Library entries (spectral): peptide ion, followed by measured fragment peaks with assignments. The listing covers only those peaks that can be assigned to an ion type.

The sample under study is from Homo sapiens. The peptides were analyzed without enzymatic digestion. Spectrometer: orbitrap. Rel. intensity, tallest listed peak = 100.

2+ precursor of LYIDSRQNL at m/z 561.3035
84.045, 2% "immonium Q-NH3" / 86.097, 66% "immonium L/I" / 132.103, 3% "y1" / 136.076, 82% "immonium Y" / 229.119, 3% "y2-NH3"
249.160, 100% "a2" / 277.155, 35% "b2" / 358.173, 2% "y6-NH3++" / 472.254, 3% "internal IDSR" / 486.241, 2% "internal SRQN"
487.227, 2% "internal DSRQ" / 513.277, 2% "y4-NH3" / 530.303, 3% "y4" / 599.322, 1% "y5-H2O" / 600.313, 4% "y5-NH3"
617.338, 73% "y5" / 714.353, 7% "y6-H2O" / 715.336, 9% "y6-NH3" / 732.364, 67% "y6" / 748.398, 2% "b6"
827.430, 3% "y7-H2O" / 828.417, 4% "y7-NH3" / 845.449, 92% "y7" / 876.463, 2% "b7" / 990.492, 2% "b8"
991.476, 4% "y8-NH3" / 1008.518, 17% "y8"
Confidence in the match: 99%